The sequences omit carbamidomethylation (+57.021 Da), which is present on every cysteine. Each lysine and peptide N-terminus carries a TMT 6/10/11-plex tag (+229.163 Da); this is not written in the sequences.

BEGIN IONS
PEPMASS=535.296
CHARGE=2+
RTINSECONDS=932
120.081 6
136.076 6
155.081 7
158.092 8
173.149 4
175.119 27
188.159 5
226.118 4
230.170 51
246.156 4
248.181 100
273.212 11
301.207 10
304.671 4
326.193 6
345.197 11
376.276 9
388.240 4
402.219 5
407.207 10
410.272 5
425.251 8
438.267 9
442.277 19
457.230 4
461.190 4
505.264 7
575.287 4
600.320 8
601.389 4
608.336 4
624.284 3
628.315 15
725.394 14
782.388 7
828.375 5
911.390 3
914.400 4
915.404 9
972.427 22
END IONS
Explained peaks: 175.119 y1 +R, 442.277 y4 +PGL, 725.394 y7 +GPE, 345.197 b1 +D, 402.219 b2 +G, 628.315 b4 +PE, 782.388 b6 +PG, 158.092 y1-NH3, 425.251 y4-NH3, 600.320 a4, 230.170 cleaved tag
Peptide matches:
1) DGPEPGLR | confident
Modifications: only the fixed ones; Elemental formula: C43[13C]4H77N12[15N]O15; Monoisotopic mass: 1068.5767 Da; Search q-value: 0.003; Neutral mass: 1068.577 Da; Stretches of unproven order: P3-E4, P5-G6

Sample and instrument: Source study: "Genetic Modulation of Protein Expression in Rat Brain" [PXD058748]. The sample is from Rattus norvegicus. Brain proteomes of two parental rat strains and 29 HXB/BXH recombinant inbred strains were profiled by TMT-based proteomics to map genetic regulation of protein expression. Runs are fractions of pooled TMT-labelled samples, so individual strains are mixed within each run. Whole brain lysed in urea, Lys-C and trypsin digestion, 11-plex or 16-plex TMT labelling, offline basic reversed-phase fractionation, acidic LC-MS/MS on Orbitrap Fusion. The sample: material: whole brain. Digestion protease: trypsin. MS2 spectra: HCD, acquired on Orbitrap Fusion.